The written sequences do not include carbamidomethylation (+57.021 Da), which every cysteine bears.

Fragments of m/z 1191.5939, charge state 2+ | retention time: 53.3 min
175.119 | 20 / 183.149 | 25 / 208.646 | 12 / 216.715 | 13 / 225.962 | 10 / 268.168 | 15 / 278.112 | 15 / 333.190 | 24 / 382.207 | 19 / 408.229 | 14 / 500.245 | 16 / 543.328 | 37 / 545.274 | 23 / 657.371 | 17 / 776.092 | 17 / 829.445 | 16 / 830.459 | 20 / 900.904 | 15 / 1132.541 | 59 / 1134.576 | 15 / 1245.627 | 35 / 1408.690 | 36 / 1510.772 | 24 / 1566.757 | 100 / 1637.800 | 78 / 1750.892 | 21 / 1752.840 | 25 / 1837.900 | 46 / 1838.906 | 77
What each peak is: 175.12 is y1 +R | 333.19 is y3 +GT | 543.33 is y5 +PI | 657.37 is y6 +N | 829.45 is y8 +AT | 1132.54 is y10 +CE[Methyl] | 1245.63 is y11 +I | 1408.69 is y12 +Y | 1566.76 is y14 +GT | 1637.80 is y15 +A | 1750.89 is y16 +L | 1837.90 is y17 +S | 268.17 is b3 +GPI | 382.21 is b4 +N | 545.27 is b5 +Y | 278.11 is int. NY | 1838.91 is y17 M+1
ID: GPINYSLAGTYICE[Methyl]ATNPIGTR, probability 0.90
Calculated monoisotopic mass: 2381.1685 Da
Precursor error: +2.0 ppm
Protein match: Nectin-1 (NECTIN1, Q15223)
Species: Homo sapiens

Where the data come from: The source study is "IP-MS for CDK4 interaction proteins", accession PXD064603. The sample derives from Homo sapiens. The sample: strain: HEK-293T; material: cells; genotype: Flag empty vector; treatment: anti-Flag immunoprecipitation; time: 48 h after transfection; extract: Flag M2-agarose pull-down, SDS-PAGE. Digestion was done with trypsin. Spectra were acquired by HCD fragmentation; the instrument was Orbitrap Fusion Lumos.